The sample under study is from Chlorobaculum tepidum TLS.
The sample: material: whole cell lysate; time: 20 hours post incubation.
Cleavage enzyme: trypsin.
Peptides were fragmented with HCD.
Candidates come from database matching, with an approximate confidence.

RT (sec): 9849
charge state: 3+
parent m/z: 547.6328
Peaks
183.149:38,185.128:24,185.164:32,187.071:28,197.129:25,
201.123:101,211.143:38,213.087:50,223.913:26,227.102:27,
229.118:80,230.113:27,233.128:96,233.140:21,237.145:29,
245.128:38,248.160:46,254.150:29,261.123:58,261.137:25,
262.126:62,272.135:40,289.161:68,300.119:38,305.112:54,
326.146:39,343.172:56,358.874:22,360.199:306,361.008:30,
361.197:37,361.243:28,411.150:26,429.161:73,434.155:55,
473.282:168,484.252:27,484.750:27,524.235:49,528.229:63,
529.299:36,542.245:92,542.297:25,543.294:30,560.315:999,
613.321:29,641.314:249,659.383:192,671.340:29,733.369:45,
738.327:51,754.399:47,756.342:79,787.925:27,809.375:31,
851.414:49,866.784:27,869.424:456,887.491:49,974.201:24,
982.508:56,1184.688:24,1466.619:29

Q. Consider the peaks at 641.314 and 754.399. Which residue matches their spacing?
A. The separation is 113.085, consistent with leucine or isoleucine (L/I) at residue mass 113.084.

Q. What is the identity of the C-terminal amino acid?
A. It is arginine (R).

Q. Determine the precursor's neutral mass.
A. It comes to 1639.877 Da, via (m/z − 1.00728) × 3.

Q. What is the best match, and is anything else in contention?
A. LPDSEVLDLVSLANR
Probability: 0.99
Other contenders: none

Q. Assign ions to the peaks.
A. a2 183.149; int. LA 185.128; int. SL 201.123; b2 211.143; int. PD 213.087; int. EV 229.118; y4^2+ 237.145; y2-17 272.135; y2 289.161; int. PDS 300.119; y3-17 343.172; y3 360.199; int. PDSE 429.161; y4 473.282; b5-18 524.235; int. PDSEV 528.229; b5 542.245; y5-17 543.294; y5 560.315; a6 613.321; b6 641.314; y6 659.383; b7 754.399; b8-18 851.414; b8 869.424; y8 887.491; b9 982.508